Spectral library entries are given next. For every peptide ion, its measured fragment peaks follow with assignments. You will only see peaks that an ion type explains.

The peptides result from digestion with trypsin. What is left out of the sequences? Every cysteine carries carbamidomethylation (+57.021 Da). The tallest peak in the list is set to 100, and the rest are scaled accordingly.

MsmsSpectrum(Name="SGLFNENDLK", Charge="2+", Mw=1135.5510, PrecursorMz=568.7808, mz_values=np.array([129.104, 145.065, 147.118, 240.143, 243.177, 258.144, 260.199, 341.116, 359.119, 375.228, 472.247, 473.170, 489.269, 600.300, 618.323, 715.318, 732.343, 862.369, 879.414]), intensity_values=np.array([20.6, 10.4, 27.3, 8.4, 10.6, 19.9, 47.3, 30.4, 13.5, 26.2, 14.4, 21.0, 34.6, 21.1, 19.9, 20.0, 37.7, 10.4, 100.0]), ion=["y1-H2O", "b2", "y1", "b3-H2O", "y2-NH3", "b3", "y2", "internal END-H2O", "internal END", "y3", "y4-NH3", "internal NEND", "y4", "y5-H2O", "y5", "y6-NH3", "y6", "y7-NH3", "y7"])
Estimated probability: 99%